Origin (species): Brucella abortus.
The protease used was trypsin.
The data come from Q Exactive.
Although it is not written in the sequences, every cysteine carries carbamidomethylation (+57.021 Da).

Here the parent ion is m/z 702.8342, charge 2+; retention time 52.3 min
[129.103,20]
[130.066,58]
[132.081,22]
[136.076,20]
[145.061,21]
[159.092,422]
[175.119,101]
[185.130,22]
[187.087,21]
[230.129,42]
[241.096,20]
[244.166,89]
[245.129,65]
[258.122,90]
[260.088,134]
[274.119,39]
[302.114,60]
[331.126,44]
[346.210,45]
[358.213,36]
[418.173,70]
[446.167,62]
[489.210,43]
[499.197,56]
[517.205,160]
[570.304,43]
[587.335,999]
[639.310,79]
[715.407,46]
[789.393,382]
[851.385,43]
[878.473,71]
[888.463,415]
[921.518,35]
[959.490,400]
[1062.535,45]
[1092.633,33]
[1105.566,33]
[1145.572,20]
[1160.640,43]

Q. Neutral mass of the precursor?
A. It comes to 1403.654 Da, via (m/z − 1.00728) × 2.

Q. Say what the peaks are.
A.
y1	175.119
y5	587.335
y7	789.393
y8	888.463
y9	959.490
y10	1145.572
b2	145.061
b3	260.088
b4	446.167
b5	517.205
y5-NH3	570.304
b5-H2O	499.197
a4	418.173
a5	489.210
internal AL	185.130
internal WA-CO	230.129
internal WA	258.122
internal DW-CO	274.119
internal DW	302.114
Imm-W	159.092

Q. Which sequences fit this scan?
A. {"SGDWAVSDPALMR": "99%"}